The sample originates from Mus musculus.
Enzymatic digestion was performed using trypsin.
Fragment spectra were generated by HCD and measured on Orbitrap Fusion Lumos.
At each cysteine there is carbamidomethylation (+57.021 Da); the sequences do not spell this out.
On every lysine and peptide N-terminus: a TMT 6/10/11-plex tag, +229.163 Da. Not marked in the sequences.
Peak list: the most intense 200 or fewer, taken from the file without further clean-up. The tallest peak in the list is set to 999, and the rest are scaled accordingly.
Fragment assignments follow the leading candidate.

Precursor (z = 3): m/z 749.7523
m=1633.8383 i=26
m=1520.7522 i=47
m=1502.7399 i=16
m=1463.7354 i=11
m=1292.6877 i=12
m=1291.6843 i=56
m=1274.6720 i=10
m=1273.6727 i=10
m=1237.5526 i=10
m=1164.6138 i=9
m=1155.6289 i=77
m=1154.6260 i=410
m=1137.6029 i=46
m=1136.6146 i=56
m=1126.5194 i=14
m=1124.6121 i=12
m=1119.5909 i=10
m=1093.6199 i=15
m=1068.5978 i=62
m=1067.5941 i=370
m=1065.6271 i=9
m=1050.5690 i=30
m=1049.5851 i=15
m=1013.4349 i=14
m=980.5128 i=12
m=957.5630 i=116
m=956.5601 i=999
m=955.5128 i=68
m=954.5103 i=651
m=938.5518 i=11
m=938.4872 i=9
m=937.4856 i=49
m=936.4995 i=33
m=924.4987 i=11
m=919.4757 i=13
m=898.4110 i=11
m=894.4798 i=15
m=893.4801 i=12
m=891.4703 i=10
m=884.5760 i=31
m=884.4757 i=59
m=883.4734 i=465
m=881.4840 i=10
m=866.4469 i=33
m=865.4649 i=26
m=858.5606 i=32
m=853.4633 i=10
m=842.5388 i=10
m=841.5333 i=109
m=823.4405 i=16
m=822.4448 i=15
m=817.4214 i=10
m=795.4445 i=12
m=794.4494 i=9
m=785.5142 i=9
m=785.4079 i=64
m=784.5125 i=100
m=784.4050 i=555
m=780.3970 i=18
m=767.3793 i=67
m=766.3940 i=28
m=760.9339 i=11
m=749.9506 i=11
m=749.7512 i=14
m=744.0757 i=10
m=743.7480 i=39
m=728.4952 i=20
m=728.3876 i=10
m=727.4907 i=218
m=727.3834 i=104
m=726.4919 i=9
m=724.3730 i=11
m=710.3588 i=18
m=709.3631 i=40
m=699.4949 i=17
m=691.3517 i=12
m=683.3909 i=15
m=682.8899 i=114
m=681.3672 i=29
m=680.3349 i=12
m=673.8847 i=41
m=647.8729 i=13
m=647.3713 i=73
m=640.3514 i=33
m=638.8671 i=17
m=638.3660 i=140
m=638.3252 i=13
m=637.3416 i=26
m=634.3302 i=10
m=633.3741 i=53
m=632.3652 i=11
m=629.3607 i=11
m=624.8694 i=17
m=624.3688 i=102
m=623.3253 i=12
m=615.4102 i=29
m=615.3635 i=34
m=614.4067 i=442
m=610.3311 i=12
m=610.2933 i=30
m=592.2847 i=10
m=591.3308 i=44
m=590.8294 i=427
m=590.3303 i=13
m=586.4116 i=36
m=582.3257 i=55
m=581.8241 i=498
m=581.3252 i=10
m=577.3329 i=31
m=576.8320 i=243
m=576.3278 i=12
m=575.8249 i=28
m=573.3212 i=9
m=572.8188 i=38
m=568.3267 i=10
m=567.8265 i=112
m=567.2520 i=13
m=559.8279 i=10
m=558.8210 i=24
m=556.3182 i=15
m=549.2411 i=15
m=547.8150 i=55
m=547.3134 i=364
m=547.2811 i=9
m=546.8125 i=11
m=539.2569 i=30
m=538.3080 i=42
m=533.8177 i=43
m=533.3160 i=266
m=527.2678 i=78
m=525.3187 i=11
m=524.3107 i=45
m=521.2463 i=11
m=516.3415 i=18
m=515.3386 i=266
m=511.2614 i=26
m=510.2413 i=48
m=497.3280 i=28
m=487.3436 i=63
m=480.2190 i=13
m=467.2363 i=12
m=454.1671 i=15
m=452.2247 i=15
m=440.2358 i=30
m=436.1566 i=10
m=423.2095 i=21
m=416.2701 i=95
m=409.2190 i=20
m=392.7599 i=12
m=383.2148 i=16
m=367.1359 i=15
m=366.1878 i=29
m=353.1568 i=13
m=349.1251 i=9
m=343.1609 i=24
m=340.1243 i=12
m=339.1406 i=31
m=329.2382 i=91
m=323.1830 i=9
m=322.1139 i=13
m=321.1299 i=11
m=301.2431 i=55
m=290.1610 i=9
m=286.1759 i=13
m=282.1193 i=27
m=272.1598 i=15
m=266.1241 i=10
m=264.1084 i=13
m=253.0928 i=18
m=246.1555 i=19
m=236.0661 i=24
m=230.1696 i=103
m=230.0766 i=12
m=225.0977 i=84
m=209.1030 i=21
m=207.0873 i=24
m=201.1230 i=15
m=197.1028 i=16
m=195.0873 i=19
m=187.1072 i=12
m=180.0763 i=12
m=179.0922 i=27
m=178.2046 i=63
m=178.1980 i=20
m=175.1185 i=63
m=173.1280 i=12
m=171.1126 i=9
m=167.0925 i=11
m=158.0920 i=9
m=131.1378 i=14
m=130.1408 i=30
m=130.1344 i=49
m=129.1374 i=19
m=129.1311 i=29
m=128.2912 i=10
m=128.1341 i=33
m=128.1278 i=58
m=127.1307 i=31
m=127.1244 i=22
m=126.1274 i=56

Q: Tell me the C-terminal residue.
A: Arginine (R).

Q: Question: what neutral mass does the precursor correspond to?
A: In daltons, 2246.235, from (m/z − 1.00728) × 3.

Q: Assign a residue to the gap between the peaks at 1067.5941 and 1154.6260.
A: Taking the difference yields 87.0319, in agreement with serine (S), residue mass 87.0320.

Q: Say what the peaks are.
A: 175.1185 = y1 +R; 246.1555 = y2 +A; 383.2148 = y3 +H; 440.2358 = y4 +G; 527.2678 = y5 +S; 640.3514 = y6 +I; 727.3834 = y7 +S; 784.4050 = y8 +G; 883.4734 = y9 +V; 954.5103 = y10 +A; 1067.5941 = y11 +L; 1154.6260 = y12 +S; 1291.6843 = y13 +H; 1463.7354 = y15 +GD; 1520.7522 = y16 +G; 1633.8383 = y17 +L; 817.4214 = y17^2+; 329.2382 = b1 +V; 416.2701 = b2 +S; 515.3386 = b3 +V; 614.4067 = b4 +V; 727.4907 = b5 +L; 784.5125 = b6 +G; 841.5333 = b7 +G; 956.5601 = b8 +D; 1093.6199 = b9 +H; 547.3134 = b9^2+; 590.8294 = b10^2+ +S; 647.3713 = b11^2+ +L; 682.8899 = b12^2+ +A; 760.9339 = b14^2+ +VG; 158.0920 = y1-NH3; 366.1878 = y3-NH3; 423.2095 = y4-NH3; 510.2413 = y5-NH3; 623.3253 = y6-NH3; 766.3940 = y8-H2O; 767.3793 = y8-NH3; 865.4649 = y9-H2O; 866.4469 = y9-NH3; 936.4995 = y10-H2O; 937.4856 = y10-NH3; 1049.5851 = y11-H2O; 1050.5690 = y11-NH3; 1136.6146 = y12-H2O; 1137.6029 = y12-NH3; 1273.6727 = y13-H2O; 637.3416 = y13-H2O^2+; 1502.7399 = y16-H2O; 497.3280 = b3-H2O; 938.5518 = b8-H2O; 538.3080 = b9-H2O^2+; 581.8241 = b10-H2O^2+; 638.3660 = b11-H2O^2+; 673.8847 = b12-H2O^2+; 795.4445 = b15-H2O^2+; 301.2431 = a1; 487.3436 = a3; 586.4116 = a4; 699.4949 = a5; 1065.6271 = a9; 743.7480 = prec-H2O^3+; 749.7512 = prec^3+; 167.0925 = int(GH-CO); 171.1126 = int(LG); 173.1280 = int(SL-CO); 187.1072 = int(SV); 195.0873 = int(GH); 197.1028 = int(HS-CO); 201.1230 = int(SL); 207.0873 = int(HS-H2O); 209.1030 = int(HA); 225.0977 = int(HS); 230.0766 = int(GGD); 253.0928 = int(DH); 264.1084 = int(SGH-H2O); 266.1241 = int(GHA); 272.1598 = int(SLA); 282.1193 = int(SGH); 286.1759 = int(SVV); 322.1139 = int(DHS-H2O); 340.1243 = int(DHS); 343.1609 = int(LGGD); 353.1568 = int(SGHA); 367.1359 = int(GGDH); 409.2190 = int(HSLA); 230.1696 = whole tag; 126.1274 = reporter ion; 127.1244 = reporter ion; 127.1307 = reporter ion; 128.1278 = reporter ion; 128.1341 = reporter ion; 129.1311 = reporter ion; 129.1374 = reporter ion; 130.1344 = reporter ion; 130.1408 = reporter ion; 131.1378 = reporter ion; 516.3415 = b3 iso1; 547.8150 = b9^2+ iso1; 582.3257 = b10-H2O^2+ iso1; 591.3308 = b10^2+ iso1; 615.4102 = b4 iso1; 638.8671 = b11-H2O^2+ iso1; 647.8729 = b11^2+ iso1; 683.3909 = b12^2+ iso1; 728.3876 = y7 iso1; 728.4952 = b5 iso1; 744.0757 = prec-H2O^3+ iso1; 785.4079 = y8 iso1; 785.5142 = b6 iso1; 842.5388 = b7 iso1; 884.4757 = y9 iso1; 938.4872 = y10-NH3 iso1; 955.5128 = y10 iso1; 957.5630 = b8 iso1; 1068.5978 = y11 iso1; 1155.6289 = y12 iso1; 1274.6720 = y13-H2O iso1; 1292.6877 = y13 iso1

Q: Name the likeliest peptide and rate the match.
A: VSVVLGGDHSLAVGSISGHAR
P(correct): 99%

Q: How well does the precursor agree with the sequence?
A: Calculation gives m/z 749.7517, hence an error of +0.7 ppm.